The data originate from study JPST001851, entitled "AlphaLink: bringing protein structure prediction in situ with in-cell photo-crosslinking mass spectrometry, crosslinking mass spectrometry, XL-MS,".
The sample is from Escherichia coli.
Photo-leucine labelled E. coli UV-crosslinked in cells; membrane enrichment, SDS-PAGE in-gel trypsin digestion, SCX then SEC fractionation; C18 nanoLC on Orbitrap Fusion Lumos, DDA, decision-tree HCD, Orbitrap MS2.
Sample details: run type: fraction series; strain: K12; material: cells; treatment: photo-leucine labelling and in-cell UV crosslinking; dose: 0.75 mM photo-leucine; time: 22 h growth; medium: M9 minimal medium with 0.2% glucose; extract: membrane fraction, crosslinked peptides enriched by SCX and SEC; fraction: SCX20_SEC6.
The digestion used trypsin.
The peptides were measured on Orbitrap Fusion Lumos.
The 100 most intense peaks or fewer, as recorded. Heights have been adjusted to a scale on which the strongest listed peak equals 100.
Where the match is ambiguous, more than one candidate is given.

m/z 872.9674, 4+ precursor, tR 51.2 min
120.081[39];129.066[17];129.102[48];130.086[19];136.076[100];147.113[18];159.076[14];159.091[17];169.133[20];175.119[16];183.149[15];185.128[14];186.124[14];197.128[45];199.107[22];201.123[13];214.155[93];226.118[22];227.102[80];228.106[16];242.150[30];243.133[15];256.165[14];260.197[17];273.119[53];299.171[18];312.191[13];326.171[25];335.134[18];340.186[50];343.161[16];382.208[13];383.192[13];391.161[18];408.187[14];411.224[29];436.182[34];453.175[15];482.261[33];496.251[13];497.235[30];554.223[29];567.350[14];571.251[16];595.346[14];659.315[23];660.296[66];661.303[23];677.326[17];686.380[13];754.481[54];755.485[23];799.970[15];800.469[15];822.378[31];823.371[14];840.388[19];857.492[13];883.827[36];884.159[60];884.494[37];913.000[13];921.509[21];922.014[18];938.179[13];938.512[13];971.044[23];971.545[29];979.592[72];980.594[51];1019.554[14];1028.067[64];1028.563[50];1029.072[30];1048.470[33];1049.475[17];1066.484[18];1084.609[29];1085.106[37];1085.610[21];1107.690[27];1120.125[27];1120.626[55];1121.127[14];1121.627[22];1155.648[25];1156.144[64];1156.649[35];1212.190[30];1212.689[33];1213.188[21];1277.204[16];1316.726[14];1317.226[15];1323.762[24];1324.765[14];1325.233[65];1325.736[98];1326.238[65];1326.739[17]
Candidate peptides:
#1 QITGNYYPELAALNVENFKTDKPQPVNALLK: almost certain
Modifications: none
Precursor mass error: +1.5 ppm
Explained intensity: 91%
Cleavages seen: 17 of 30
Protein: Outer membrane protein TolC (tolC, P02930)
Protein positions: 206-236
Organism: Escherichia coli
Measured neutral mass: 3487.840 Da
Residues whose order the peaks leave open: Q1-I2, T3-Y6, P8-E9, E16-N17, F18-K19, T20-D21, P23-Q24, P25-L29
Peak identities: {"120.081": "imm(F)", "129.102": "y1-H2O", "130.086": "y1-NH3", "136.076": "imm(Y)", "147.113": "y1", "159.076": "internal-TG", "169.133": "internal-PV-CO", "185.128": "internal-LA", "197.128": "internal-PV", "199.107": "internal-PE-CO", "214.155": "a2", "226.118": "internal-PQ", "227.102": "internal-PE", "228.106": "internal-PE M+1", "242.150": "b2", "243.133": "internal-EL", "256.165": "internal-LAA", "260.197": "y2", "273.119": "internal-TGN", "299.171": "internal-ALN", "326.171": "b3-NH3", "335.134": "internal-GNY", "340.186": "internal-PEL", "343.161": "internal-NVE", "382.208": "b4-H2O", "383.192": "b4-NH3", "391.161": "internal-ENF", "411.224": "internal-PELA", "436.182": "internal-TGNY", "482.261": "internal-PELAA", "496.251": "b5-H2O", "497.235": "b5-NH3", "595.346": "internal-PELAAL", "659.315": "b6-H2O", "660.296": "b6-NH3", "661.303": "b6-NH3 M+1", "677.326": "b6", "754.481": "y7", "755.485": "y7 M+1", "799.970": "y14++", "800.469": "y14++ M+1", "822.378": "b7-H2O", "840.388": "b7", "883.827": "y24+++", "884.159": "y24+++ M+1", "884.494": "y24+++ M+2", "913.000": "y16-NH3++", "921.509": "y16++", "922.014": "y16++ M+1", "938.179": "y25+++", "938.512": "y25+++ M+1", "971.044": "y17++", "971.545": "y17++ M+1", "979.592": "y9", "980.594": "y9 M+1", "1019.554": "y18-NH3++", "1028.067": "y18++", "1028.563": "y18++ M+1", "1029.072": "y18++ M+2", "1048.470": "b9-H2O", "1049.475": "b9-H2O M+1", "1066.484": "b9", "1084.609": "y19++", "1085.106": "y19++ M+1", "1085.610": "y19++ M+2", "1107.690": "y10", "1120.125": "y20++", "1120.626": "y20++ M+1", "1121.127": "y20++ M+2", "1121.627": "y20++ M+3", "1155.648": "y21++", "1156.144": "y21++ M+1", "1156.649": "y21++ M+2", "1212.190": "y22++", "1212.689": "y22++ M+1", "1213.188": "y22++ M+2", "1316.726": "y24-NH3++", "1317.226": "y24-NH3++ M+1", "1323.762": "y12", "1324.765": "y12 M+1", "1325.233": "y24++", "1325.736": "y24++ M+1", "1326.238": "y24++ M+2", "1326.739": "y24++ M+3"}